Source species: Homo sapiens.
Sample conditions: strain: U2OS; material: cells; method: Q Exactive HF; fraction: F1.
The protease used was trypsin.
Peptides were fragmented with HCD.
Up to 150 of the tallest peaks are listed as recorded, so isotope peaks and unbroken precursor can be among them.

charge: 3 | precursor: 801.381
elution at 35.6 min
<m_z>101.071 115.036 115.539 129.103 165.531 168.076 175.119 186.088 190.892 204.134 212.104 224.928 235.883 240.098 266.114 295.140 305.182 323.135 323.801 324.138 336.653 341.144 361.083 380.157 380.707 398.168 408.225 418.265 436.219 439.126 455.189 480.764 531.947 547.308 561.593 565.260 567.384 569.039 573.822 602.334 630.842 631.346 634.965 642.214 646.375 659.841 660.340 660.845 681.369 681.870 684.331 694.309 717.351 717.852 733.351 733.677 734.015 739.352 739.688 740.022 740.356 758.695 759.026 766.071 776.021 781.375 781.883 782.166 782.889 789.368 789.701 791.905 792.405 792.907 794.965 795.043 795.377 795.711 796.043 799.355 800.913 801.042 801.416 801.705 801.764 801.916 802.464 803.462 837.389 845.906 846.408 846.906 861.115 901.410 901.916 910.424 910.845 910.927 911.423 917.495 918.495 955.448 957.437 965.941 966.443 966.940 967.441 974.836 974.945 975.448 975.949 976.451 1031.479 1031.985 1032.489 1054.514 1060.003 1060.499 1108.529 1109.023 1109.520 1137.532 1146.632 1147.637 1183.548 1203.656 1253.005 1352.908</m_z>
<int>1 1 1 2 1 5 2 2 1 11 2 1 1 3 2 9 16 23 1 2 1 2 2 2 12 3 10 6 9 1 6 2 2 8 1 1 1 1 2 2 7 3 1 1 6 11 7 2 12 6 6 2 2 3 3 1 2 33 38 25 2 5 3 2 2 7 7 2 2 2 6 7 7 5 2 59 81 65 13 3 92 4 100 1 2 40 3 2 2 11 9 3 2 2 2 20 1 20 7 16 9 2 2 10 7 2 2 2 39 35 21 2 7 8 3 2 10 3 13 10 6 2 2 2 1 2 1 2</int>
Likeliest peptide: QGPGLEEEQDTQESLPSSTGRR isolated at M+1
Probability: 90%
Protein's organism: Homo sapiens; Neutral mass: 2401.121 Da (M+1 peak); Residues whose order the peaks leave open: Q1-G2, T11-E13, S14-L15, P16-R21
Matched peaks: y1 (175.119); y7^2 (380.707); y9^2 (480.764); y12^2 (659.841); y13^2 (717.351); y14^2 (781.375); y15^2 (845.906); y16^2 (910.424); y17^2 (974.945); y18^2 (1031.479); y19^2 (1060.003); y20^2 (1108.529); y20^3 (739.352); b2 (186.088); y15-NH3^2 (837.389); y16-H2O^2 (901.410); y17-H2O^2 (965.941); b2-H2O (168.076); b3-NH3 (266.114); b4-NH3 (323.135); b5-NH3 (436.219); b6-NH3 (565.260); b7-NH3 (694.309); a1 (101.071); p-H2O^3 (795.043); p^3 (801.042); int. GPG (212.104); b4-NH3 isotope (324.138); y12^2 isotope (660.340); y12^2 2nd isotope (660.845); y13^2 isotope (717.852); y20^3 isotope (739.688); y20^3 2nd isotope (740.022); y20^3 3rd isotope (740.356); y14^2 isotope (781.883); p-H2O^3 isotope (795.377); p-H2O^3 2nd isotope (795.711); p-H2O^3 3rd isotope (796.043); y15^2 isotope (846.408); y15^2 2nd isotope (846.906); y16-H2O^2 isotope (901.916); y16^2 isotope (910.927); y16^2 2nd isotope (911.423); y17-H2O^2 isotope (966.443); y17-H2O^2 2nd isotope (966.940); y17-H2O^2 3rd isotope (967.441); y17^2 isotope (975.448); y17^2 2nd isotope (975.949); y17^2 3rd isotope (976.451); y18^2 isotope (1031.985); y18^2 2nd isotope (1032.489); y19^2 isotope (1060.499); y20^2 isotope (1109.023); y20^2 2nd isotope (1109.520)